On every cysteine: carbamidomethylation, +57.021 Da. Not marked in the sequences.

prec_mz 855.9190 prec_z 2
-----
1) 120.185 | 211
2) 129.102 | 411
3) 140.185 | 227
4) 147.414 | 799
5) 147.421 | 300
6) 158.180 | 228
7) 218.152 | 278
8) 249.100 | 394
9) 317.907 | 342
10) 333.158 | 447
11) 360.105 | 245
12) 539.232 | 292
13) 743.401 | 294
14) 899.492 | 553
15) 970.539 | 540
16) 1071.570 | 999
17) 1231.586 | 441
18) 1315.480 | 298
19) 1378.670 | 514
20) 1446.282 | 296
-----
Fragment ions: y7 743.401, y9 899.492, y10 970.539, y11 1071.570, y12 1231.586, y13 1378.670, b3 333.158
Possible identities:
#1 FGQFCTAGVVIDSGPR (90%)
Modified residues: only the fixed ones; Formula: C75H115N21O23S; Calculated monoisotopic mass: 1709.8195 Da; Share of listed intensity explained: 47%; Bonds covered: 6 of 15

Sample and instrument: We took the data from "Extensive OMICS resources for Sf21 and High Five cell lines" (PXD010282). The study covers Spodoptera frugiperda and Trichoplusia ni. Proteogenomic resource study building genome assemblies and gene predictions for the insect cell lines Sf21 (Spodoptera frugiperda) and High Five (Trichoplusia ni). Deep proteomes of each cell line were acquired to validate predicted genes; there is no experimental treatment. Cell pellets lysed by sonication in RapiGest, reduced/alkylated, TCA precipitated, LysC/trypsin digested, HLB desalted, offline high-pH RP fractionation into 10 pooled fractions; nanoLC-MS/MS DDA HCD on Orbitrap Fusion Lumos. Conditions of this sample: strain: High Five; material: cells; extract: tryptic peptides, high pH reversed-phase prefractionated; method: MaxQuant Andromeda peak list, HCD FTMS. Digestion was done with trypsin. Fragment m/z values are singly charged equivalents where a charge could be assigned, and as recorded otherwise.